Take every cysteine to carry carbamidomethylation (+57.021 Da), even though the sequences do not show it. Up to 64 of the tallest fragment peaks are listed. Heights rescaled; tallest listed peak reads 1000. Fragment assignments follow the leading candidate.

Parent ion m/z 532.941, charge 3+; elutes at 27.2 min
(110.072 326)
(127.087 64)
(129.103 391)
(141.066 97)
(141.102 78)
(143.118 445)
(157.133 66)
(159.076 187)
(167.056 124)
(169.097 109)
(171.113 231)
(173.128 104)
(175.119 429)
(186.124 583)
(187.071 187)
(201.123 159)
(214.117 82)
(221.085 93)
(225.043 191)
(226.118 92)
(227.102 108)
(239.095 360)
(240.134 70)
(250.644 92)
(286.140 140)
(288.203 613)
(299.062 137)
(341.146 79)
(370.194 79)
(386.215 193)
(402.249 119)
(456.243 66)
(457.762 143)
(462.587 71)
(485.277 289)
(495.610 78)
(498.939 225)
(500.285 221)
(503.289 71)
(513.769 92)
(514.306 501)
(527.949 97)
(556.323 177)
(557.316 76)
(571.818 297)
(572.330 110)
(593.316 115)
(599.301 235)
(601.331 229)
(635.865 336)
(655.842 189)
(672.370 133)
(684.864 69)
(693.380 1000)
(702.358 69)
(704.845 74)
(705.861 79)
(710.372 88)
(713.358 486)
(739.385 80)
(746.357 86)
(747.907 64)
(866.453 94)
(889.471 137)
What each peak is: 175.119 [y1+ +R] | 402.249 [y4+ +AVG] | 503.289 [y5+ +T] | 889.471 [y9+] | 513.769 [y10++ +H] | 705.861 [y14++] | 187.071 [b2+ +GE] | 485.277 [y5-H2O+] | 159.076 [a2+] | 110.072 [H immonium]
Matches:
- GEAVDVHGETVTAVGR (prob. 90%)
Molecular formula: C66H109N21O25
Monoisotopic mass: 1595.7903 Da
Share of listed intensity explained: 16%
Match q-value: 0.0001
Source protein: FMN reductase (FRAAL4421, Q0RHG5)
Taxon: Frankia alni
Observed mass: 1595.801 Da
Residues whose order the peaks leave open: G1-E2, A3-V6, G8-V11, A13-G15

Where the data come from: The analysed material came from Frankia alni ACN14a. Sample conditions: strain: ACN14a. Enzyme used for proteolysis: trypsin. The spectra were recorded on Q Exactive.